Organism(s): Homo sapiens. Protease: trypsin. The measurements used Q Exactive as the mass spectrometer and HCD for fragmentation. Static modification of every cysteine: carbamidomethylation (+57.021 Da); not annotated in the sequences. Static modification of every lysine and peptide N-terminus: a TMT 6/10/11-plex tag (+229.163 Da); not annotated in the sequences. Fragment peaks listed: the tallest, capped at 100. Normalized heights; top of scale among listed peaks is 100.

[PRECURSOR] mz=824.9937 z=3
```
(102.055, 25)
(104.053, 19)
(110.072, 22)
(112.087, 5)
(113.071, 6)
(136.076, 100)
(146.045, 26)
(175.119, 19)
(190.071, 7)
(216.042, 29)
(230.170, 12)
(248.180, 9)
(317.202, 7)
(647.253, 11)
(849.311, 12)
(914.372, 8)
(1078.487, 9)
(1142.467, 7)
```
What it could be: {"SM[Oxidation]GYDDLDYGMMSDY[Phospho]GTAR": "fairly confident"}
PTMs: oxidation on M2 and phosphorylation on Y15
Elemental formula: C97[13C]4H151N23[15N]O40PS3
Calculated mass: 2471.9524 Da
Bonds covered: 6 of 18
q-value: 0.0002
Protein: Catenin delta-1 (CTNND1, O60716)
Location: 288-306
Neutral mass: 2471.959 Da
Annotated peaks:
ion	m/z
immonium M	104.053
immonium R-NH3	112.087
immonium Y	136.076
y1	175.119
immonium Y(ph)	216.042
intact tag	230.170
b1	317.202
y5	647.253
y7	849.311
b6	914.372
b8-CH4SO	1078.487
b8	1142.467